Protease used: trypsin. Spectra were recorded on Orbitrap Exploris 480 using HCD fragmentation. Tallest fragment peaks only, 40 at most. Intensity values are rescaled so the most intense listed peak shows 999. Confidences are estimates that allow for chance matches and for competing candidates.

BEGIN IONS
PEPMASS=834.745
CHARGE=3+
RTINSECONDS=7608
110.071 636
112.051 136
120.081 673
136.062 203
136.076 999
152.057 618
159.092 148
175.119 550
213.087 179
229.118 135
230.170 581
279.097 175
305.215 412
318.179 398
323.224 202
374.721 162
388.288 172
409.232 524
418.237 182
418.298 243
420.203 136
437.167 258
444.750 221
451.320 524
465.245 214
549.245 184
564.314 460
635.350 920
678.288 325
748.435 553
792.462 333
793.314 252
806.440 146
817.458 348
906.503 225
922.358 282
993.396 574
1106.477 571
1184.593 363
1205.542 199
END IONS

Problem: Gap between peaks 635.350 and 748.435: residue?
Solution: The gap amounts to 113.085; the matching residue is leucine or isoleucine (L/I) at residue mass 113.084.

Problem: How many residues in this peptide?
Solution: The peptide is 19 residues long.

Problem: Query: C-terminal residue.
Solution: R = arginine.

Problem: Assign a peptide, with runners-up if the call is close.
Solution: (+304.21)-C(+57.02)VALSAYDLVLAEDEEMNR [confident, 99%]

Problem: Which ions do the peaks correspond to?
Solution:
  136.076 Imm-Y
  635.350 b3
  993.396 y8
  1106.477 y9
  748.435 b4
  175.119 y1
  564.314 b2
  305.215 tag ion
  1184.593 b8
  817.458 b5-H2O
  678.288 y5
  922.358 y7
  437.167 SAYD internal
  793.314 y6
  906.503 b6
  465.245 b1
  1205.542 y10
  549.245 y4
  279.097 YD internal
  420.203 y3
  229.118 DL internal

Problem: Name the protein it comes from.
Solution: Guanine nucleotide-binding protein G(i) subunit alpha-2 (GNAI2, P04899), residues 225 to 243.

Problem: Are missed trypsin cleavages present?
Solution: No.

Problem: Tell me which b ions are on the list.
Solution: b1, b2, b3, b4, b6 and b8.

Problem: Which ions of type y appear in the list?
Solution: y1, y3, y4, y5, y6, y7, y8, y9 and y10.